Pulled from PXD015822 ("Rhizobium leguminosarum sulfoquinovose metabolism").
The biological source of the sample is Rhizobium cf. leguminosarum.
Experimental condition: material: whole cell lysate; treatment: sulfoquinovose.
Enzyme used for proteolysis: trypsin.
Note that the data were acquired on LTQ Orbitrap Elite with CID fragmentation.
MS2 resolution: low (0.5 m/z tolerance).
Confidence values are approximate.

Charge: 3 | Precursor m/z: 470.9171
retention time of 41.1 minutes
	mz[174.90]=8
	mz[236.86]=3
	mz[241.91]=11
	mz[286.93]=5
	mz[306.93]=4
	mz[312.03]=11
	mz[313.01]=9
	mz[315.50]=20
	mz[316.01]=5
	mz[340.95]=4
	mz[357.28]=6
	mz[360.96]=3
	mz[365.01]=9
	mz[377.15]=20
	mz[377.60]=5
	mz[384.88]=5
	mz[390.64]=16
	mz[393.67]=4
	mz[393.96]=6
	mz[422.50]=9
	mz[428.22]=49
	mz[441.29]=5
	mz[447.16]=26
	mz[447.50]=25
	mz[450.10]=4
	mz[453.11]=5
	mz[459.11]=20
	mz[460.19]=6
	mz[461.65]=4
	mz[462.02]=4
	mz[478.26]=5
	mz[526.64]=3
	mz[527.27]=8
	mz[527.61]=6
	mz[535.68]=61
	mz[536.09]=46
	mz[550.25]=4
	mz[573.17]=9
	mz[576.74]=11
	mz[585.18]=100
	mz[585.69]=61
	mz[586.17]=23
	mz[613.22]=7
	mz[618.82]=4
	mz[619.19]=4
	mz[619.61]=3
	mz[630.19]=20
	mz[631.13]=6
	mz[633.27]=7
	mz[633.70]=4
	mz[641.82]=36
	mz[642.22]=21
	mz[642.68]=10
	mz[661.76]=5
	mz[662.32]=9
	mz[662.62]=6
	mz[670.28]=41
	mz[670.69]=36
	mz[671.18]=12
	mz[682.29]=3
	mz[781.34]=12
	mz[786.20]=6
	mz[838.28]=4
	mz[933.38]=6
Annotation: 174.90 [y1 +R]; 312.03 [y2 +H]; 459.11 [y3 +F]; 573.17 [y4 +N]; 630.19 [y5 +G]; 315.50 [y5++]; 365.01 [y6++ +V]; 786.20 [y7 +G]; 393.67 [y7++]; 933.38 [y8 +F]; 535.68 [y9++ +H]; 585.18 [y10++ +V]; 641.82 [y11++ +I]; 428.22 [y11+++]; 670.28 [y12++ +G]; 447.16 [y12+++]; 241.91 [b3 +AGI]; 478.26 [b5 +VH]; 682.29 [b7 +FG]; 781.34 [b8 +V]; 838.28 [b9 +G]; 550.25 [b11++ +NF]; 618.82 [b12++ +H]; 613.22 [y5-NH3]; 631.13 [y5 M+1]
Best hit: AGIVHFGVGNFHR (very strong, 99%)
Monoisotopic mass: 1409.7317 Da
Error: -1.5 ppm
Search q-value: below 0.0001